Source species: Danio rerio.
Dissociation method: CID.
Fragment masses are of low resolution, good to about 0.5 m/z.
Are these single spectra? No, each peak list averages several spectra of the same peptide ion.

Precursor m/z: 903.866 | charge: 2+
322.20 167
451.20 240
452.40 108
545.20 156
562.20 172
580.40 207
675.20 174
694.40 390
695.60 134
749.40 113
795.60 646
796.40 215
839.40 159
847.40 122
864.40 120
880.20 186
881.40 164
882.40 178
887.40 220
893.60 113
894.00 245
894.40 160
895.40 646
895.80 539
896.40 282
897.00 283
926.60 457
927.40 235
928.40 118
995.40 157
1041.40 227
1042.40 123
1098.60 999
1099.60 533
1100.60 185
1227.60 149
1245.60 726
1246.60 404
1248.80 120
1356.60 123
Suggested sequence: MGMNQFGDMTNEEFR, probability 99%
Modified residues: none
Calculated monoisotopic mass: 1805.7171 Da
Intensity explained: 68%
Backbone bonds with an ion: 9 of 14
Residues the ladder does not order: M1-Q5, F14-R15
Matched peaks:
| m/z | ion |
|---|---|
| 1098.60 | y9 |
| 1245.60 | y10 |
| 795.60 | y6 |
| 895.80 | precursor-NH3++ |
| 1099.60 | y9 M+1 |
| 926.60 | y7 |
| 1246.60 | y10 M+1 |
| 694.40 | y5 |
| 451.20 | y3 |
| 927.40 | y7 M+1 |
| 1041.40 | y8 |
| 796.40 | y6 M+1 |
| 580.40 | y4 |
| 562.20 | b5 |
| 322.20 | y2 |
| 995.40 | b9-NH3 |
| 545.20 | b5-NH3 |
| 1227.60 | b11 |
| 695.60 | y5 M+1 |
| 1042.40 | y8 M+1 |
| 1356.60 | b12 |
| 864.40 | b8-NH3 |
| 749.40 | b7-NH3 |